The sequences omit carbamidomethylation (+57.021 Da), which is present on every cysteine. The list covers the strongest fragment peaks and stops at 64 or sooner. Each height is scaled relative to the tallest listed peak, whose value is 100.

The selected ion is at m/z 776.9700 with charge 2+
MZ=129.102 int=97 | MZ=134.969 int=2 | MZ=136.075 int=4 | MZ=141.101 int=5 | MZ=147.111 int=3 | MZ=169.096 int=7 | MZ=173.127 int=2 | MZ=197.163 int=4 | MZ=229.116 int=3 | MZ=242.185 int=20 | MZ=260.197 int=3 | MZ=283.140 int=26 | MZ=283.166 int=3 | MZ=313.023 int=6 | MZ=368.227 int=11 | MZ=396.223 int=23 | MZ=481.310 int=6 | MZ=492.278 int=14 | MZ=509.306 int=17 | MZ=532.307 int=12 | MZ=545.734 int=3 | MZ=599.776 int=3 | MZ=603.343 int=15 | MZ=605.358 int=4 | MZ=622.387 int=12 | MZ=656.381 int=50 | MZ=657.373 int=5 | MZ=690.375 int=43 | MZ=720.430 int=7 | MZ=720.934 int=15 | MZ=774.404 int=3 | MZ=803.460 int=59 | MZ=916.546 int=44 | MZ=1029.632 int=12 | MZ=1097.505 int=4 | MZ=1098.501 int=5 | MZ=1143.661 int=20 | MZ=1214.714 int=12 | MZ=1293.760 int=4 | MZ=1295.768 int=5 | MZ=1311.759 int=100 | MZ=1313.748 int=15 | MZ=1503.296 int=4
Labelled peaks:
147.11 → y1
260.20 → y2
532.31 → y5
603.34 → y6
690.38 → y7
803.46 → y8
916.55 → y9
1029.63 → y10
1143.66 → y11
1214.71 → y12
1311.76 → y13
656.38 → y13++
720.43 → y14++
242.19 → b2
1293.76 → b13
129.10 → y1-H2O
141.10 → int PA-CO
169.10 → int PA
283.14 → int PAN
396.22 → int PANL
509.31 → int PANLL
622.39 → int PANLLI
Candidate: LKPANLLISASGQLK (confidence 0.99)
Molecular formula: C70H125N19O20
Monoisotopic mass: 1551.9348 Da
Error: -6.0 ppm
Source protein: Cyclin-dependent kinase 20 (CDK20, Q8IZL9)
Protein's organism: Homo sapiens
Observed mass: 1551.925 Da
Residues whose order the peaks leave open: S11-Q13

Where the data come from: Taxonomy: Homo sapiens. How were the ions fragmented? By HCD.